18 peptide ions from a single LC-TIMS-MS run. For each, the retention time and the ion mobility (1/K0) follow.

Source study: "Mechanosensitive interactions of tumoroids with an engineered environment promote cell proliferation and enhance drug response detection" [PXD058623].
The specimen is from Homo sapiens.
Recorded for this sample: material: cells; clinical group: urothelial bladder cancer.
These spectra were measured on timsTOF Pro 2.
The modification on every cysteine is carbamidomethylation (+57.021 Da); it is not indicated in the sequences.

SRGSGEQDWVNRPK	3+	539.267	8.9	0.791
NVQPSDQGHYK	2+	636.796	5.6	0.877
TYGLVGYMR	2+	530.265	27.5	0.845
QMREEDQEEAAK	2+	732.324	5.1	0.966
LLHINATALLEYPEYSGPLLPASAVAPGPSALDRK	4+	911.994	40.1	1.119
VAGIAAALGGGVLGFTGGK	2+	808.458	39.4	1.116
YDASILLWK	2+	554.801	36.0	0.842
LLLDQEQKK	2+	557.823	12.2	0.872
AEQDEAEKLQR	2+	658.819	7.8	0.897
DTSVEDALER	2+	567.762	20.0	0.839
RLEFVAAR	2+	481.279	16.1	0.797
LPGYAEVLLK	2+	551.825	33.3	0.863
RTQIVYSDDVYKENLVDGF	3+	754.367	32.0	0.890
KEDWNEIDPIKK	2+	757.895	19.3	0.974
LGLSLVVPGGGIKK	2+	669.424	30.5	1.017
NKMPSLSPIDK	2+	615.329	17.9	0.865
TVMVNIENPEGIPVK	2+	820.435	30.9	1.029
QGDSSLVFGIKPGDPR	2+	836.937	26.2	1.100